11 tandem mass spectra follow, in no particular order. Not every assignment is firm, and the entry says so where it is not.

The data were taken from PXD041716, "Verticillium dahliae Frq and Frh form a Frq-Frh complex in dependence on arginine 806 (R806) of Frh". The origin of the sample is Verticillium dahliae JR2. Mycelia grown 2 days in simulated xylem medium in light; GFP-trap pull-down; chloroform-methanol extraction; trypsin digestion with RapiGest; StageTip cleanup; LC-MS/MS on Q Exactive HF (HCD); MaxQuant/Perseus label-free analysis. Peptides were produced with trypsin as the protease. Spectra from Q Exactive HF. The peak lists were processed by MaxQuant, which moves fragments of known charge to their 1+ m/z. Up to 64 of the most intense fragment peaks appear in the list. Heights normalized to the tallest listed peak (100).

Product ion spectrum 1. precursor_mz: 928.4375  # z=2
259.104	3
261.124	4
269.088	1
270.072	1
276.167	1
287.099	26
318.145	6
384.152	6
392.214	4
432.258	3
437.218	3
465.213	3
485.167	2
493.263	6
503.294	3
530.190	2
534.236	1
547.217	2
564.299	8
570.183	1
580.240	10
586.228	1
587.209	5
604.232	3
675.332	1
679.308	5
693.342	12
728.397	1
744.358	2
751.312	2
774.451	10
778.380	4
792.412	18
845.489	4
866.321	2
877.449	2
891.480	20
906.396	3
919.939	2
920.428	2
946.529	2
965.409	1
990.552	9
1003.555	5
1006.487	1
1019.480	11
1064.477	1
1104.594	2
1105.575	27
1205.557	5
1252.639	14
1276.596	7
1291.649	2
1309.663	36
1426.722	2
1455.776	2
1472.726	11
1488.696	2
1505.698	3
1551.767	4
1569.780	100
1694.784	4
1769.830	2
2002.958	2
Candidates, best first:
1. (cam)-DNPYGFDVVVEATGSTK: 65%
2. D(cam)NPYGFDVVVEATGSTK: 5%
Same sequence; the site is what is uncertain.
Assigned peaks (first sequence): 392.214 (y4), 493.263 (y5), 564.299 (y6), 693.342 (y7), 792.412 (y8), 891.480 (y9), 990.552 (y10), 1105.575 (y11), 1252.639 (y12), 1309.663 (y13), 1472.726 (y14), 1569.780 (y15), 287.099 (b2), 384.152 (b3), 547.217 (b4), 604.232 (b5), 751.312 (b6), 965.409 (b8), 1064.477 (b9), 675.332 (y7-H2O), 1291.649 (y13-H2O), 1551.767 (y15-H2O), 269.088 (b2-H2O), 270.072 (b2-NH3), 530.190 (b4-NH3), 586.228 (b5-H2O), 587.209 (b5-NH3), 259.104 (a2), 261.124 (internal-PY), 318.145 (internal-PYG), 465.213 (internal-PYGF), 580.240 (internal-PYGFD), 679.308 (internal-PYGFDV)

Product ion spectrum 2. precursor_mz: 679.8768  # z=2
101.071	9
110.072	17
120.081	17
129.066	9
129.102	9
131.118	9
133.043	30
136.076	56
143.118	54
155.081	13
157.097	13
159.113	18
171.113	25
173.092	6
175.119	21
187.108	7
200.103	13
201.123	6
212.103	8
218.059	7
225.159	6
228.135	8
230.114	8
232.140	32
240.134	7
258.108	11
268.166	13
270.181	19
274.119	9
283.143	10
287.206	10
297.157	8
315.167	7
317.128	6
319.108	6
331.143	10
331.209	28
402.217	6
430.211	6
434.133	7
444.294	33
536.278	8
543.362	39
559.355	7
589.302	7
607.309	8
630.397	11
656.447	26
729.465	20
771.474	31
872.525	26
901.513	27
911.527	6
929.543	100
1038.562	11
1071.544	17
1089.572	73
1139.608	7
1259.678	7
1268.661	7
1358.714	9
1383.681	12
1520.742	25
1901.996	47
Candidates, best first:
1. VGLC(cam)GTDIVIVGR: 99%
Modifications: carbamidomethylation on C4
Calculated mass: 1357.7388 Da
Intensity explained: 55%
Specificity: one end was not made by the enzyme
Assigned peaks: 175.119 (y1), 232.140 (y2), 331.209 (y3), 444.294 (y4), 543.362 (y5), 656.447 (y6), 771.474 (y7), 872.525 (y8), 929.543 (y9), 1089.572 (y10), 1259.678 (y12), 157.097 (b2), 270.181 (b3), 430.211 (b4), 911.527 (y9-H2O), 129.102 (a2), 402.217 (a4), 143.118 (internal-GL-CO), 171.113 (internal-GL), 218.059 (internal-C(cam)G), 319.108 (internal-C(cam)GT), 331.143 (internal-GLC(cam)), 434.133 (internal-C(cam)GTD), 133.043 (immonium C(cam))

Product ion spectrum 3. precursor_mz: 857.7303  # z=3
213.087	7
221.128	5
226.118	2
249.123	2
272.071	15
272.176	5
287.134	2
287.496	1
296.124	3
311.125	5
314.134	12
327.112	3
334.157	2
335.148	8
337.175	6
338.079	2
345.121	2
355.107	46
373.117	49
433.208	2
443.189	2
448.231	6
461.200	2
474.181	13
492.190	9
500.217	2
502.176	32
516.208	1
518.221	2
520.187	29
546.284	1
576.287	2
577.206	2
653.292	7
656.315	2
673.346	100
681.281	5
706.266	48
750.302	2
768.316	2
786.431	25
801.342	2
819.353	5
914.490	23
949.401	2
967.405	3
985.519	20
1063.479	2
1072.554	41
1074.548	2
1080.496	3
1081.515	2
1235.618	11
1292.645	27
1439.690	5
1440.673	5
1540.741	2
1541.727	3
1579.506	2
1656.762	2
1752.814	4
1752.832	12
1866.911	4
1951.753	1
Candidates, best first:
1. C(cam)Q(-nh3)TFWLPDTFGYSAQLPQLC(cam)R: 75%
Assigned peaks: 335.148 (y2), 448.231 (y3), 576.287 (y4), 673.346 (y5), 337.175 (y5++), 786.431 (y6), 914.490 (y7), 985.519 (y8), 1072.554 (y9), 1235.618 (y10), 1292.645 (y11), 1439.690 (y12), 1540.741 (y13), 1752.832 (y15), 272.071 (b2), 373.117 (b3), 520.187 (b4), 706.266 (b5), 819.353 (b6), 656.315 (y5-NH3), 355.107 (b3-H2O), 502.176 (b4-H2O), 801.342 (b6-H2O), 345.121 (a3), 492.190 (a4), 213.087 (internal-Q(-nh3)T), 221.128 (internal-TF-CO), 226.118 (internal-PQ), 249.123 (internal-TF), 287.134 (internal-SAQ), 296.124 (internal-PDT-H2O), 314.134 (internal-PDT), 334.157 (internal-FW), 461.200 (internal-PDTF), 518.221 (internal-PDTFG)

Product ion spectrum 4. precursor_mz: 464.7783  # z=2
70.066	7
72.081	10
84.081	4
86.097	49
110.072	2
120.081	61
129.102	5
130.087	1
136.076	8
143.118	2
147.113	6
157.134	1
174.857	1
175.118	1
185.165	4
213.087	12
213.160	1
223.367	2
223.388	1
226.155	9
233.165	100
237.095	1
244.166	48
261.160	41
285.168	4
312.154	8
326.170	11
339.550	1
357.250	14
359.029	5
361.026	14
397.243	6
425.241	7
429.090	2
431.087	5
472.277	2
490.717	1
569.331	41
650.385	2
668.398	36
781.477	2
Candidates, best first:
1. FIVPDLPK: 99%
Modifications: none
Calculated mass: 927.5430 Da
Intensity explained: 90%
Specificity: one end was not made by the enzyme
Assigned peaks: 147.113 (y1), 244.166 (y2), 357.250 (y3), 472.277 (y4), 569.331 (y5), 285.168 (y5++), 668.398 (y6), 781.477 (y7), 261.160 (b2), 129.102 (y1-H2O), 130.087 (y1-NH3), 226.155 (y2-H2O), 650.385 (y6-H2O), 233.165 (a2), 185.165 (internal-IV-CO), 213.087 (internal-PD), 213.160 (internal-IV), 312.154 (internal-VPD), 326.170 (internal-PDL), 425.241 (internal-IVPD), 70.066 (immonium P), 72.081 (immonium V), 84.081 (immonium K-NH3), 86.097 (immonium L/I), 120.081 (immonium F)

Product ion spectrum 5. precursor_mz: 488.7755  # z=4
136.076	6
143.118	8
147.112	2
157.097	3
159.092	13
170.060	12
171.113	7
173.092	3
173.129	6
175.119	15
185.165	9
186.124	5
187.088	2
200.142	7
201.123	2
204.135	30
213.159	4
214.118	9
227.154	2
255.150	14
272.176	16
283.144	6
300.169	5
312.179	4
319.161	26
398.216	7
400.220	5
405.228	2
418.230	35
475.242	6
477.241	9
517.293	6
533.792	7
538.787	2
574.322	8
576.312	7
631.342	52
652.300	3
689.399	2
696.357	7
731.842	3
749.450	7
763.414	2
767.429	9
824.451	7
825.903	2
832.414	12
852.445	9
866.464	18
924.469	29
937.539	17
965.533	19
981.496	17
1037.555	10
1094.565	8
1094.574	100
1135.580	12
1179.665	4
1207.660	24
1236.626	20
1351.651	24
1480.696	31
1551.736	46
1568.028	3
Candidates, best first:
1. LGPGPHLHGVELLGGVVDGK isolated at M+1: 99%
Modifications: none
Calculated mass: 1950.0687 Da
Intensity explained: 48%
Assigned peaks: 147.112 (y1), 204.135 (y2), 319.161 (y3), 418.230 (y4), 517.293 (y5), 574.322 (y6), 631.342 (y7), 171.113 (b2), 405.228 (b8++), 866.464 (b9), 965.533 (b10), 1094.574 (b11), 1207.660 (b12), 767.429 (b16++), 186.124 (y2-H2O), 400.220 (y4-H2O), 538.787 (b11-H2O++), 143.118 (a2), 937.539 (a10), 1179.665 (a12), 157.097 (internal-GV), 214.118 (internal-GGV)

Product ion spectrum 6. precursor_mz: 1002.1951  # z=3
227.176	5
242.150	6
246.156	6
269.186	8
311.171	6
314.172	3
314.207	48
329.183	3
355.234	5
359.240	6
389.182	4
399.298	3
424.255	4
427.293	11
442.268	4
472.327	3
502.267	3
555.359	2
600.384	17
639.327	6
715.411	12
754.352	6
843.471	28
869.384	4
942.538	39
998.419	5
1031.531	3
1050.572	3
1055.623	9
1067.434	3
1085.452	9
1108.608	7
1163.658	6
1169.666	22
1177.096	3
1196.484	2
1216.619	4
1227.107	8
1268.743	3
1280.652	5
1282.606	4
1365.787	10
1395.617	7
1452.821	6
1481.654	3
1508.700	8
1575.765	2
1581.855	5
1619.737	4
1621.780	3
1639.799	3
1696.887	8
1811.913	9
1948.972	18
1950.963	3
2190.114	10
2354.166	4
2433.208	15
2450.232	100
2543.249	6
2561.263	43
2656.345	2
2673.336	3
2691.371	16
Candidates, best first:
1. SLIIQPYGALHDDESPVNIVQDQIIAR: 99%
Modifications: none
Calculated mass: 3003.5665 Da
Intensity explained: 81%
Specificity: one end was not made by the enzyme
Assigned peaks: 246.156 (y2), 359.240 (y3), 472.327 (y4), 600.384 (y5), 715.411 (y6), 843.471 (y7), 942.538 (y8), 1055.623 (y9), 1169.666 (y10), 1268.743 (y11), 1365.787 (y12), 1452.821 (y13), 1581.855 (y14), 1696.887 (y15), 1811.913 (y16), 1948.972 (y17), 1031.531 (y18++), 2190.114 (y20), 1177.096 (y21++), 2450.232 (y22), 2691.371 (y24), 314.207 (b3), 427.293 (b4), 1639.799 (b15), 2433.208 (y22-NH3), 1216.619 (y22-H2O++), 2561.263 (y23-NH3), 1280.652 (y23-H2O++), 1621.780 (b15-H2O), 399.298 (a4), 227.176 (internal-LI), 242.150 (internal-IQ), 311.171 (internal-PVN), 355.234 (internal-IIQ), 389.182 (internal-QPY), 424.255 (internal-PVNI), 502.267 (internal-IQPY), 639.327 (internal-PYGALH)

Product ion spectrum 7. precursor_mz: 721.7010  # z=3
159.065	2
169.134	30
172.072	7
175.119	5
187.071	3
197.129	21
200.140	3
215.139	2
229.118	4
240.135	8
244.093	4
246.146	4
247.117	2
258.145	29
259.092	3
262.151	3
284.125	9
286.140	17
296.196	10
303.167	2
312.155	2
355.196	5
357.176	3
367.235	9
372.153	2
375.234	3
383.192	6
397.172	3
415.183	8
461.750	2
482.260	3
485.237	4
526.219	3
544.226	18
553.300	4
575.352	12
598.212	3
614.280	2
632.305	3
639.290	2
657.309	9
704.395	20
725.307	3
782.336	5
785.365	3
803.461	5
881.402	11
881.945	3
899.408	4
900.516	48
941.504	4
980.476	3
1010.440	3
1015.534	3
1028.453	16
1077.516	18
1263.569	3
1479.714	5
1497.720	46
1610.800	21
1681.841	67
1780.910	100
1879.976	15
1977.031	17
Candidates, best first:
1. ADPVVALPSEFDPVESLLSR and a sodium ion in place of a proton (+21.982 Da), position not fixed by the fragments: 90%
Assigned peaks: 175.119 (y1), 262.151 (y2), 375.234 (y3), 575.352 (y5), 704.395 (y6), 803.461 (y7), 900.516 (y8), 1015.534 (y9), 1497.720 (y13), 1610.800 (y14), 1681.841 (y15), 1780.910 (y16), 1879.976 (y17), 1977.031 (y18), 187.071 (b2), 284.125 (b3), 383.192 (b4), 482.260 (b5), 553.300 (b6), 1479.714 (y13-H2O), 881.945 (y16-H2O++), 355.196 (a4), 169.134 (internal-PV-CO), 197.129 (internal-PV), 229.118 (internal-VE), 296.196 (internal-PVV), 312.155 (internal-DPV), 367.235 (internal-PVVA), 598.212 (internal-PSE(na)FD)

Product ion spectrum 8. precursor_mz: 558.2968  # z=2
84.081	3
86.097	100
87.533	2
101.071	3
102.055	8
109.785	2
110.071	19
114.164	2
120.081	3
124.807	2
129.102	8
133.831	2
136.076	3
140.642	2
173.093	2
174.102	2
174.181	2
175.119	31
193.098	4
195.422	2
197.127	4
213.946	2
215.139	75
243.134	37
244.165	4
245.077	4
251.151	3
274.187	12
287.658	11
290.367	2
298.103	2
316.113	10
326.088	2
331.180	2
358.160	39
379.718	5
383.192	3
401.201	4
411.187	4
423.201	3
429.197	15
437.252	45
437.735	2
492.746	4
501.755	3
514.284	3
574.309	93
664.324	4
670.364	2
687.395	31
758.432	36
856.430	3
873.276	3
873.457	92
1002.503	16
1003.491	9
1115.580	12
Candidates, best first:
1. LEDAIHYVR: 99%
Modifications: none
Calculated mass: 1114.5771 Da
Intensity explained: 89%
Specificity: one end was not made by the enzyme
Assigned peaks: 175.119 (y1), 274.187 (y2), 437.252 (y3), 574.309 (y4), 287.658 (y4++), 687.395 (y5), 758.432 (y6), 379.718 (y6++), 873.457 (y7), 1002.503 (y8), 501.755 (y8++), 243.134 (b2), 358.160 (b3), 429.197 (b4), 670.364 (y5-NH3), 856.430 (y7-NH3), 492.746 (y8-H2O++), 411.187 (b4-H2O), 215.139 (a2), 401.201 (a4), 1115.580 (precursor), 245.077 (internal-ED), 251.151 (internal-IH), 298.103 (internal-EDA-H2O), 316.113 (internal-EDA), 86.097 (immonium L/I), 102.055 (immonium E), 110.071 (immonium H), 136.076 (immonium Y)

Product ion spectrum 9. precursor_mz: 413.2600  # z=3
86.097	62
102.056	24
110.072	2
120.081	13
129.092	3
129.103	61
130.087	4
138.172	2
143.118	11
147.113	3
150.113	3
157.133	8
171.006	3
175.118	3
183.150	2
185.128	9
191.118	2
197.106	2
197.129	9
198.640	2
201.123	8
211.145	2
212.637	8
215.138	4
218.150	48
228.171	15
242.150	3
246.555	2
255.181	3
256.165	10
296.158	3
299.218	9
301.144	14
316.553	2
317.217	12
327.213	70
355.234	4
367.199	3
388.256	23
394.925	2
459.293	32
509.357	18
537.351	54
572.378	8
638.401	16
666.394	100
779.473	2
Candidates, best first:
1. (cam)-RLPIEIAAVKA: 70%
Assigned peaks: 218.150 (y2), 317.217 (y3), 388.256 (y4), 459.293 (y5), 572.378 (y6), 327.213 (b2), 212.637 (b3++), 537.351 (b4), 666.394 (b5), 779.473 (b6), 201.123 (y2-NH3), 299.218 (a2), 509.357 (a4), 638.401 (a5), 157.133 (internal-IA-CO), 183.150 (internal-LP-CO), 185.128 (internal-IA), 211.145 (internal-LP), 228.171 (internal-VK), 242.150 (internal-AAV), 256.165 (internal-IAA), 355.234 (internal-IAAV), 86.097 (immonium L/I), 102.056 (immonium E)

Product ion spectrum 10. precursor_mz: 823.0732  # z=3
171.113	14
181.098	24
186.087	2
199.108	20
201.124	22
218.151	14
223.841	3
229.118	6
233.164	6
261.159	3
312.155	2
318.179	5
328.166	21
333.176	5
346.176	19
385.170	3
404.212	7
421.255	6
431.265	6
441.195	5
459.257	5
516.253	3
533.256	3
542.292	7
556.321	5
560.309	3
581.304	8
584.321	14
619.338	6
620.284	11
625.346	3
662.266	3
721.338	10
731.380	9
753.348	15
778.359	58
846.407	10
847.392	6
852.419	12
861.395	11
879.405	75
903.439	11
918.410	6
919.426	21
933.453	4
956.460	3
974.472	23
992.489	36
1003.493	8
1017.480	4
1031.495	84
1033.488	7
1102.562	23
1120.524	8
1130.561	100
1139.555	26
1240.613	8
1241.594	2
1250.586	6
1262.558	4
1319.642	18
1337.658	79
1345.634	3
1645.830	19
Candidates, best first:
1. LGLHYFDGAGVPTFLTGTSEADAK: 99%
Modifications: none
Calculated mass: 2466.2067 Da
Intensity explained: 83%
Specificity: one end was not made by the enzyme
Assigned peaks: 218.151 (y2), 333.176 (y3), 404.212 (y4), 533.256 (y5), 620.284 (y6), 721.338 (y7), 778.359 (y8), 879.405 (y9), 992.489 (y10), 1139.555 (y11), 1240.613 (y12), 1337.658 (y13), 171.113 (b2), 421.255 (b4), 584.321 (b5), 731.380 (b6), 846.407 (b7), 903.439 (b8), 974.472 (b9), 1031.495 (b10), 516.253 (b10++), 1130.561 (b11), 201.124 (y2-NH3), 861.395 (y9-H2O), 1319.642 (y13-H2O), 933.453 (y19-H2O++), 956.460 (b9-H2O), 556.321 (a5), 1003.493 (a10), 1102.562 (a11), 181.098 (internal-PT-H2O), 186.087 (internal-GAG), 199.108 (internal-PT), 233.164 (internal-FL-CO), 261.159 (internal-FL), 328.166 (internal-PTF-H2O), 346.176 (internal-PTF), 459.257 (internal-PTFL), 560.309 (internal-PTFLT)

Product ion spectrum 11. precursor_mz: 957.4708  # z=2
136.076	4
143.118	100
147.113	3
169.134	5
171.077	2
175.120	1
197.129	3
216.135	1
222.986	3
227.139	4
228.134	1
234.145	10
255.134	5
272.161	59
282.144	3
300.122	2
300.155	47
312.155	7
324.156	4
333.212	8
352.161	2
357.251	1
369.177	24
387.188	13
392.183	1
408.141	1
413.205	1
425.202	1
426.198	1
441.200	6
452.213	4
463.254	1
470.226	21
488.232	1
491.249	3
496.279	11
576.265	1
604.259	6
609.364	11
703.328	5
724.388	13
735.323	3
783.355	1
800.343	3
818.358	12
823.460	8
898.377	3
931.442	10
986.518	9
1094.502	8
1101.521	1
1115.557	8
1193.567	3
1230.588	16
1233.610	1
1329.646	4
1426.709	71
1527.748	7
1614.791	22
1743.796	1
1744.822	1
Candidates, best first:
1. (cam)-LESTPVDEYVDLYVSK: 60%
2. LE(cam)STPVDEYVDLYVSK: 10%
Same sequence; the site is what is uncertain.
Assigned peaks (first sequence): 147.113 (y1), 234.145 (y2), 333.212 (y3), 496.279 (y4), 609.364 (y5), 724.388 (y6), 823.460 (y7), 986.518 (y8), 1115.557 (y9), 1230.588 (y10), 1329.646 (y11), 1426.709 (y12), 1527.748 (y13), 1614.791 (y14), 300.155 (b2), 387.188 (b3), 488.232 (b4), 216.135 (y2-H2O), 282.144 (b2-H2O), 369.177 (b3-H2O), 470.226 (b4-H2O), 143.118 (a1), 272.161 (a2), 169.134 (internal-PV-CO), 197.129 (internal-PV), 312.155 (internal-PVD), 392.183 (internal-EYV), 408.141 (internal-DEY), 413.205 (internal-TPVD), 441.200 (internal-PVDE), 463.254 (internal-LYVS), 491.249 (internal-YVDL), 604.259 (internal-PVDEY), 703.328 (internal-PVDEYV), 136.076 (immonium Y)